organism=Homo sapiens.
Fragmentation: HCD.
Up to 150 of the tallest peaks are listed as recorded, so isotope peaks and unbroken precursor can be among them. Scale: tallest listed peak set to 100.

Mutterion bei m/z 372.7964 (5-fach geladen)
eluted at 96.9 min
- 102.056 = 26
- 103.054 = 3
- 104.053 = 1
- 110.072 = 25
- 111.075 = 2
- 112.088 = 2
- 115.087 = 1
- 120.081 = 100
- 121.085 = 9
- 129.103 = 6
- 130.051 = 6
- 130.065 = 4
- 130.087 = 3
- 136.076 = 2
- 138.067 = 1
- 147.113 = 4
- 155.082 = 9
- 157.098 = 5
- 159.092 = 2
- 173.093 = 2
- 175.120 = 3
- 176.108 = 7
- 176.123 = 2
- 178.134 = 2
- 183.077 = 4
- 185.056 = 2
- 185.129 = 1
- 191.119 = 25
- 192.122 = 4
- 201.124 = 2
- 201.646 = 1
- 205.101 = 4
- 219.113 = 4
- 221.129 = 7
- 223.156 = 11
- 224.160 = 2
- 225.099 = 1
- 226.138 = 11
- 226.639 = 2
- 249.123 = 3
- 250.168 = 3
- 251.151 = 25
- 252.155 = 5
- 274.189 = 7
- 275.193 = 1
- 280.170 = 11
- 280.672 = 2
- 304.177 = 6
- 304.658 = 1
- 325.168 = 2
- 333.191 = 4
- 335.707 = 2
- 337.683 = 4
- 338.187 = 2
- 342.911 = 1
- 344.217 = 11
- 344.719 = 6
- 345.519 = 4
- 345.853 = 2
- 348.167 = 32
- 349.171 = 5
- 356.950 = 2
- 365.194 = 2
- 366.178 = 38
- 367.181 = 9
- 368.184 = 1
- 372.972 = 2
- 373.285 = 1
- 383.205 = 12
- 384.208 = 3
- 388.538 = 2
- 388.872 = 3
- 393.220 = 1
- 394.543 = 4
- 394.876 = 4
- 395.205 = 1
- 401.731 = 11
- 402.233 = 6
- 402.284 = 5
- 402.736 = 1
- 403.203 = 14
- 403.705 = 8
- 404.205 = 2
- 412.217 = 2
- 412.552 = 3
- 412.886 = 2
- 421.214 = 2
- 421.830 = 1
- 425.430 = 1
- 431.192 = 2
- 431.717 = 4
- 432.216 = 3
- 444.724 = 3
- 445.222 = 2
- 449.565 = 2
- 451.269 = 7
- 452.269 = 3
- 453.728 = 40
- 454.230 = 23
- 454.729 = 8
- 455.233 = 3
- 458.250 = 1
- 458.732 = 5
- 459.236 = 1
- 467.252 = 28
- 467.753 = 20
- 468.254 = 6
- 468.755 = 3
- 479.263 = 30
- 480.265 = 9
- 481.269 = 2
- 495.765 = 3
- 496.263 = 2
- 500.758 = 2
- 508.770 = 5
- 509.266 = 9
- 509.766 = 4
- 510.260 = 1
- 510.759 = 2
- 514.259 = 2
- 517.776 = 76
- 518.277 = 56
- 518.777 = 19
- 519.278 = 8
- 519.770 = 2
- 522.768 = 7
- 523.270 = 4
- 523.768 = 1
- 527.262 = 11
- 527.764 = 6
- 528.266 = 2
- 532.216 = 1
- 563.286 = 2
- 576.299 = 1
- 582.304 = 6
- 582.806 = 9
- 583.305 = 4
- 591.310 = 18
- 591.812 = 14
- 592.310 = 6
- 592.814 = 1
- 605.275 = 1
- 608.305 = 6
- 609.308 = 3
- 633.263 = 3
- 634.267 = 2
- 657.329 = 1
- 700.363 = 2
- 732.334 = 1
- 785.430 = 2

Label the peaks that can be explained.
147.113: y(1), 402.284: y(3), 201.646: y(3)^2, 344.217: y(5)^2, 401.731: y(6)^2, 467.252: y(7)^2, 517.776: y(8)^2, 345.519: y(8)^3, 591.310: y(9)^2, 394.543: y(9)^3, 251.151: b(2), 366.178: b(3), 479.263: b(4), 608.305: b(5), 304.658: b(5)^2, 129.103: y(1)-18, 130.087: y(1)-17, 335.707: y(5)-17^2, 785.430: y(6)-17, 393.220: y(6)-17^2, 458.250: y(7)-18^2, 508.770: y(8)-18^2, 509.266: y(8)-17^2, 582.304: y(9)-18^2, 348.167: b(3)-18, 223.156: a(2), 451.269: a(4), 191.119: int AF-28, 219.113: int AF, 221.129: int FT-28, 249.123: int FT, 532.216: int MDRE, 102.056: imm. E, 104.053: imm. M, 110.072: imm. H, 112.088: imm. R-17, 120.081: imm. F, 111.075: imm. H 13C, 121.085: imm. F 13C, 192.122: int AF-28 13C, 224.160: a(2) 13C, 252.155: b(2) 13C, 344.719: y(5)^2 13C, 345.853: y(8)^3 13C, 349.171: b(3)-18 13C, 367.181: b(3) 13C, 368.184: b(3) 13C2, 394.876: y(9)^3 13C, 402.233: y(6)^2 13C, 402.736: y(6)^2 13C2, 452.269: a(4) 13C, 467.753: y(7)^2 13C, 468.254: y(7)^2 13C2, 468.755: y(7)^2 13C3, 480.265: b(4) 13C, 481.269: b(4) 13C2, 509.766: y(8)-17^2 13C, 518.277: y(8)^2 13C, 518.777: y(8)^2 13C2, 519.278: y(8)^2 13C3, 582.806: y(9)-18^2 13C, 583.305: y(9)-18^2 13C2, 591.812: y(9)^2 13C, 592.310: y(9)^2 13C2, 592.814: y(9)^2 13C3, 609.308: b(5) 13C

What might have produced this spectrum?
HLDIEAFTMDREVRK
Conf.: secure, 99%
Runners-up: n/a